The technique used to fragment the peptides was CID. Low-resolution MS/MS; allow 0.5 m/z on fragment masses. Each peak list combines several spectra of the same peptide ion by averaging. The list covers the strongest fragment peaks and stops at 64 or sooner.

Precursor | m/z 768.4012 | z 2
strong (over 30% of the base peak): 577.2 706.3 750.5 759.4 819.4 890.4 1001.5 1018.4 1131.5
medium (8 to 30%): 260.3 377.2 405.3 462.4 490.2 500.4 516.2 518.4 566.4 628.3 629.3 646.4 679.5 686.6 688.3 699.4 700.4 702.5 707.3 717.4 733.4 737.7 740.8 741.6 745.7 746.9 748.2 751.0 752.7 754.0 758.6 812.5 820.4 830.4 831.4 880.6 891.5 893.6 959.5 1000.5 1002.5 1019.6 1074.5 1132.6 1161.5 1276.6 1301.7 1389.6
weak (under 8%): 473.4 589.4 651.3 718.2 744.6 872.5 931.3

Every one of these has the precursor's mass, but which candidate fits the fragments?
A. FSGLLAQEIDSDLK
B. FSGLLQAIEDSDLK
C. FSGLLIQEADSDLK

B; FSGLLQAIEDSDLK. Matches (b and y ions) = 18 for A, 21 for B and 16 for C.

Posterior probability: 0.99
Fragment matches:
y2: 260.3
a4: 377.2
b4: 405.3
y4: 462.4
a5: 490.2
b5-H2O: 500.4
b5: 518.4
y10++: 566.4
y5: 577.2
b6-H2O: 628.3
b6-NH3: 629.3
b6: 646.4
y12++: 651.3
y6-H2O: 688.3
b7-H2O: 699.4
b7-NH3: 700.4
y6: 706.3
y6 isotope: 707.3
b7: 717.4
precursor-H2O++: 759.4
b8-H2O: 812.5
y7: 819.4
y7 isotope: 820.4
b8: 830.4
b8 isotope: 831.4
y8-H2O: 872.5
y8: 890.4
y8 isotope: 891.5
b9: 959.5
y9-H2O: 1000.5
y9-NH3: 1001.5
y9-NH3 isotope: 1002.5
y9: 1018.4
y9 isotope: 1019.6
b10: 1074.5
y10: 1131.5
y10 isotope: 1132.6
b11: 1161.5
b12: 1276.6
y12: 1301.7
b13: 1389.6